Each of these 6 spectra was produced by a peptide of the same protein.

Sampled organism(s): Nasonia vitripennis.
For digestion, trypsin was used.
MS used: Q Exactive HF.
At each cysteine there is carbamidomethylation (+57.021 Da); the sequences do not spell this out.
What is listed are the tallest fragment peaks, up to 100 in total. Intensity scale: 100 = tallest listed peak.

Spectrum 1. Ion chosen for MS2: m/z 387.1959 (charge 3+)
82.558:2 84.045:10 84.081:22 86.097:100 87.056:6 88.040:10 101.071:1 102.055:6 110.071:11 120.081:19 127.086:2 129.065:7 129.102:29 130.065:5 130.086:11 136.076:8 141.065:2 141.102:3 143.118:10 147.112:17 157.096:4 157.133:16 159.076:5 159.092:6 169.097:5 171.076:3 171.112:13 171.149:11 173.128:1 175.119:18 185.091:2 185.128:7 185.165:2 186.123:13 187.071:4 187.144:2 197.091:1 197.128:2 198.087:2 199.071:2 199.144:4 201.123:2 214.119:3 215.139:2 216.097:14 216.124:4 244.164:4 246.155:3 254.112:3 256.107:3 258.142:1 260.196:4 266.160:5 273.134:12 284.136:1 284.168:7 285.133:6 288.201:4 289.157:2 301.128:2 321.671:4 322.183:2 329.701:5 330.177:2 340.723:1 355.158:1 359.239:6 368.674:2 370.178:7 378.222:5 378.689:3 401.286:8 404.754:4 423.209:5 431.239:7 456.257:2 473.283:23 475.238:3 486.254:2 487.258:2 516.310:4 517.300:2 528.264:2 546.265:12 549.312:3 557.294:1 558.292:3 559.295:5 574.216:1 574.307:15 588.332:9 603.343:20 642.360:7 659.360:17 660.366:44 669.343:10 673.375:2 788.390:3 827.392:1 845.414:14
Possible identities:
#1 TNVGEIDFHK, probability 0.99
Assignments: 84.045 is imm(E-H2O) | 84.081 is imm(K-NH3) | 86.097 is imm(L/I) | 87.056 is imm(N) | 88.040 is imm(D) | 102.055 is imm(E) | 110.071 is imm(H) | 120.081 is imm(F) | 129.102 is y1-H2O | 130.086 is y1-NH3 | 147.112 is y1 | 198.087 is b2-H2O | 199.071 is b2-NH3 | 216.097 is b2 | 216.124 is y3++ | 266.160 is y2-H2O | 284.168 is y2 | 330.177 is y5++ | 355.158 is b4-NH3 | 423.209 is y7++ | 431.239 is y3 | 546.265 is y4 | 788.390 is y6 | 827.392 is y7-H2O | 845.414 is y7
Probably co-isolated: LGSDIIR, 2+, precursor 387.23. Ions: 171.112 is b2 | 175.119 is y1 | 258.142 is b3 | 288.201 is y2 | 401.286 is y3 | 486.254 is b5 | 516.310 is y4 | 603.343 is y5 | 660.366 is y6

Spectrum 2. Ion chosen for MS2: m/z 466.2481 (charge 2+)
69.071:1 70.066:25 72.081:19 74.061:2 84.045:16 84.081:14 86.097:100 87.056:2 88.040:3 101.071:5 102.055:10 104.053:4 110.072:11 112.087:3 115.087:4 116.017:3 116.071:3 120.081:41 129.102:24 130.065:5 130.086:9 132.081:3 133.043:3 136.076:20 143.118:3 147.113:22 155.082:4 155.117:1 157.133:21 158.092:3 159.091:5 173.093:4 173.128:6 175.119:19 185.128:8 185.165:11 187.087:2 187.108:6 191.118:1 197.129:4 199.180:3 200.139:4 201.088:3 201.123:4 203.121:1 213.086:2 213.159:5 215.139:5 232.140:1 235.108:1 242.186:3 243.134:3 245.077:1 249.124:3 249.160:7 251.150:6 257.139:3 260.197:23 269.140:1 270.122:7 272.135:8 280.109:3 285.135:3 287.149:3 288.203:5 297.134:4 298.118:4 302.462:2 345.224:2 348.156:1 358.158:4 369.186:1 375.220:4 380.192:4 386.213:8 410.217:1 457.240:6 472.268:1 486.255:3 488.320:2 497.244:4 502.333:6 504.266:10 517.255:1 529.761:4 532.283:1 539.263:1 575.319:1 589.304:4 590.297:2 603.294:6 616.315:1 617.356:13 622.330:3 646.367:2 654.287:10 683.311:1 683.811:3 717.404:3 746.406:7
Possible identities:
#1 QWIEDIK, probability 0.99
Assignments: 84.045 is imm(E-H2O) | 84.081 is imm(K-NH3) | 86.097 is imm(L/I) | 88.040 is imm(D) | 101.071 is a1 | 102.055 is imm(E) | 129.102 is y1-H2O | 130.086 is y1-NH3 | 147.113 is y1 | 159.091 is imm(W) | 242.186 is y2-H2O | 260.197 is y2 | 287.149 is a2 | 297.134 is b2-H2O | 298.118 is b2-NH3 | 358.158 is IED internal | 375.220 is y3 | 410.217 is b3-H2O | 457.240 is parent-H2O++ | 486.255 is y4-H2O | 504.266 is y4 | 539.263 is b4-H2O | 617.356 is y5 | 654.287 is b5-H2O

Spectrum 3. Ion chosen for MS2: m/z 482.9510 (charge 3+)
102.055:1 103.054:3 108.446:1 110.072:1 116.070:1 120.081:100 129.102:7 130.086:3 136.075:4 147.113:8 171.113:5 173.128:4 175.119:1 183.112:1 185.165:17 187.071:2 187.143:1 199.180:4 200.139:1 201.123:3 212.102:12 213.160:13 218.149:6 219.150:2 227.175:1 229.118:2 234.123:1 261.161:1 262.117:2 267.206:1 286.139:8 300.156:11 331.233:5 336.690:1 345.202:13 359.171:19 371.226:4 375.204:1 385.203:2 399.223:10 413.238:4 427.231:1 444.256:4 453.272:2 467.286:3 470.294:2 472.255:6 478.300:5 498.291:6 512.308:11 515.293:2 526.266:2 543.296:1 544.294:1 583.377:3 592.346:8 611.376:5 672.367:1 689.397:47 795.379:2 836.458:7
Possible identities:
#1 VLLGEVFPNFIAK, probability 0.99
Assignments: 102.055 is imm(E) | 120.081 is imm(F) | 129.102 is y1-H2O | 130.086 is y1-NH3 | 147.113 is y1 | 171.113 is LG internal | 185.165 is a2 | 187.071 is GE internal | 199.180 is LL-CO internal | 200.139 is y2-H2O | 201.123 is y2-NH3 | 212.102 is PN internal | 213.160 is b2 | 218.149 is y2 | 227.175 is LL internal | 229.118 is EV internal | 234.123 is NF-CO internal | 261.161 is FI internal | 262.117 is NF internal | 286.139 is GEV internal | 300.156 is LGE internal | 331.233 is y3 | 336.690 is y6-NH3++ | 345.202 is y6++ | 359.171 is FPN internal | 375.204 is NFI internal | 399.223 is LGEV internal | 413.238 is LLGE internal | 472.255 is PNFI internal | 478.300 is y4 | 512.308 is b5 | 543.296 is PNFIA internal | 583.377 is a6 | 592.346 is y5 | 611.376 is b6 | 672.367 is y6-NH3 | 689.397 is y6 | 836.458 is y7

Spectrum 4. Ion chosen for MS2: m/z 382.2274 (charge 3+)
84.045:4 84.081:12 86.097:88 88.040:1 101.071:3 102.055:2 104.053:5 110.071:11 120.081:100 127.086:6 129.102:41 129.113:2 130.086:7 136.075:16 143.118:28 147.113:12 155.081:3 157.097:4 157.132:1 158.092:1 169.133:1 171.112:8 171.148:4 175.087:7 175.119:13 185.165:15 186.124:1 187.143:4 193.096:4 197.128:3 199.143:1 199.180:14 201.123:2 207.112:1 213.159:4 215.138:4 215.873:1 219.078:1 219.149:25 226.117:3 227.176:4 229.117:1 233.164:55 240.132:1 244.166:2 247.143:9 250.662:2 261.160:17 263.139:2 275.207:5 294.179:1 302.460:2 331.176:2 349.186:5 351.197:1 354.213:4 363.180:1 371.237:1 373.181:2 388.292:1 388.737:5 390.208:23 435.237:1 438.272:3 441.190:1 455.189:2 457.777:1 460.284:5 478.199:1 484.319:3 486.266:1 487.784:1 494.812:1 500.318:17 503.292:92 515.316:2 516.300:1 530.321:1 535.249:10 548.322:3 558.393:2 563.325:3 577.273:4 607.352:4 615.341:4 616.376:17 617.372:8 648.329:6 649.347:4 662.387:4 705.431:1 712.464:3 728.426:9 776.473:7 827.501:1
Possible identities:
#1 AVFVIDPQKK, probability 0.99
Assignments: 84.045 is imm(Q-NH3) | 84.081 is imm(K-NH3) | 86.097 is imm(L/I) | 88.040 is imm(D) | 101.071 is imm(Q) | 120.081 is imm(F) | 129.102 is y1-H2O | 130.086 is y1-NH3 | 143.118 is a2 | 147.113 is y1 | 171.112 is b2 | 250.662 is y4++ | 275.207 is y2 | 354.213 is PQK internal | 487.784 is y8++ | 500.318 is y4 | 615.341 is y5 | 728.426 is y6 | 827.501 is y7

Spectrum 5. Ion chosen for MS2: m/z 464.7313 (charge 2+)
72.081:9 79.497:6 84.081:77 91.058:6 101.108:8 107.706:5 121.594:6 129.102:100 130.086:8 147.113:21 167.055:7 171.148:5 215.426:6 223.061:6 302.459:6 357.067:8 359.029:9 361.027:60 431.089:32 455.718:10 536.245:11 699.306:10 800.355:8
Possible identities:
#1 KTYGSNMK, probability 0.99
Assignments: 84.081 is imm(K-NH3) | 101.108 is a1 | 129.102 is y1-H2O | 130.086 is y1-NH3 | 147.113 is y1 | 455.718 is parent-H2O++ | 536.245 is y5 | 699.306 is y6 | 800.355 is y7

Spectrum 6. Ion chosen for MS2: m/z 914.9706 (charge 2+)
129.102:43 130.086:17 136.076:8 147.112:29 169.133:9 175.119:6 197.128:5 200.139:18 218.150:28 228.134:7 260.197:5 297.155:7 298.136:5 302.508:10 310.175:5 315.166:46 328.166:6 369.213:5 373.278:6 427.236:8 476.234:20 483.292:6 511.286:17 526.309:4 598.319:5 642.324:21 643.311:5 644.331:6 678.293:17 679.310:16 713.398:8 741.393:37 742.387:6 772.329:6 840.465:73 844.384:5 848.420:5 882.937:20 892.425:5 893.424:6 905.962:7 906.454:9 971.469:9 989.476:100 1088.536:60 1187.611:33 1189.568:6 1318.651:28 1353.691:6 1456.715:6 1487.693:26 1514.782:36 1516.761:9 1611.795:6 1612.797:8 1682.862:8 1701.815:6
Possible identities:
#1 KGEPVMVVPTISDEEAK, probability 0.99
Assignments: 129.102 is y1-H2O | 130.086 is y1-NH3 | 147.112 is y1 | 169.133 is PV-CO internal | 197.128 is PV internal | 200.139 is y2-H2O | 218.150 is y2 | 297.155 is b3-H2O | 298.136 is b3-NH3 | 315.166 is b3 | 328.166 is PVM internal | 427.236 is PVMV internal | 476.234 is y4 | 483.292 is a5 | 511.286 is b5 | 642.324 is b6 | 678.293 is y6 | 713.398 is a7 | 741.393 is b7 | 840.465 is b8 | 892.425 is y8 | 893.424 is y8 iso1 | 905.962 is parent-H2O++ | 906.454 is parent-NH3++ | 971.469 is y9-H2O | 989.476 is y9 | 1088.536 is y10 | 1187.611 is y11 | 1318.651 is y12 | 1514.782 is y14 | 1611.795 is b15 | 1612.797 is b15 iso1

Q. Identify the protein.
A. 1-Cys peroxiredoxin (100117827, A0A7M7H1T5).

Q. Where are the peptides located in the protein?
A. VLLGEVFPNFIAK (2-14), TNVGEIDFHK (15-24), QWIEDIK (78-84), AVFVIDPQKK (129-138), KGEPVMVVPTISDEEAK (179-195), KTYGSNMK (196-203).

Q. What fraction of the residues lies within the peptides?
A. They account for 65 of the protein's 223 residues (29%).